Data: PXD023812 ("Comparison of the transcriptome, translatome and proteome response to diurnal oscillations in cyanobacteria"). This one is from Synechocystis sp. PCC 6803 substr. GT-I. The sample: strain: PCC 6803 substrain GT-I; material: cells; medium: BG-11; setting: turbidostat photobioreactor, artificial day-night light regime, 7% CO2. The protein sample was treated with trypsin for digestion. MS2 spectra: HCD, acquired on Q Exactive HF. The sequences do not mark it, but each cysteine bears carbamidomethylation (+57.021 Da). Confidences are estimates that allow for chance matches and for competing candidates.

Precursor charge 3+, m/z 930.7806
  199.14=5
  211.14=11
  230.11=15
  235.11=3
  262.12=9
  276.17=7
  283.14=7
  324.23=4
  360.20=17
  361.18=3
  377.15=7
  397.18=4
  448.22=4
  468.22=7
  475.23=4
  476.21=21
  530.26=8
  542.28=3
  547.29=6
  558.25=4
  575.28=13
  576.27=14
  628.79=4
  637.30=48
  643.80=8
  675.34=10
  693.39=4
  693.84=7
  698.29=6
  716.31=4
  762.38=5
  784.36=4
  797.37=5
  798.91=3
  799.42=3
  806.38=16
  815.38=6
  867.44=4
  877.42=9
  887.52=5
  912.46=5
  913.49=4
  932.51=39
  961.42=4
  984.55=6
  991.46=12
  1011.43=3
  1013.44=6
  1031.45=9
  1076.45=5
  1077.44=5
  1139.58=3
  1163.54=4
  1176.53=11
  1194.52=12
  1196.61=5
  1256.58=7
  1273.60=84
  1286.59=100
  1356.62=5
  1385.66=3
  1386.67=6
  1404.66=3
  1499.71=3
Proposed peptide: VVEDDGTVSEYPLLPGQNAMVTDGQR (near certain)
Modifications: none | Molecular formula: C118H188N32O44S | Calculated monoisotopic mass: 2789.3178 Da | Error: +0.8 ppm | Backbone bonds with an ion: 14 of 25 | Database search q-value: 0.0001 | Protein: DNA-directed RNA polymerase subunit beta' (rpoC2, P73334) | Residues: 1022-1047 | Protein's organism: Synechocystis sp. | Order not shown by the fragments: E3-T7, S9-E10, P12-L13, P15-Q17, G24-R26
Labelled peaks: 199.14 b2, 211.14 PL internal, 283.14 PGQ internal, 324.23 PLL internal, 360.20 y3, 397.18 PGQN internal, 468.22 PGQNA internal, 475.23 y4, 576.27 y5, 628.79 y12-17^2, 637.30 y12^2, 675.34 y6, 693.84 y13^2, 698.29 b7-18, 716.31 b7, 797.37 b8-18, 798.91 y15^2, 799.42 y15^2 iso1, 806.38 y7, 815.38 b8, 877.42 y8, 991.46 y9, 1013.44 b10-18, 1031.45 b10, 1194.52 b11, 1256.58 y12-17, 1273.60 y12, 1386.67 y13, 1404.66 b13, 1499.71 b14-18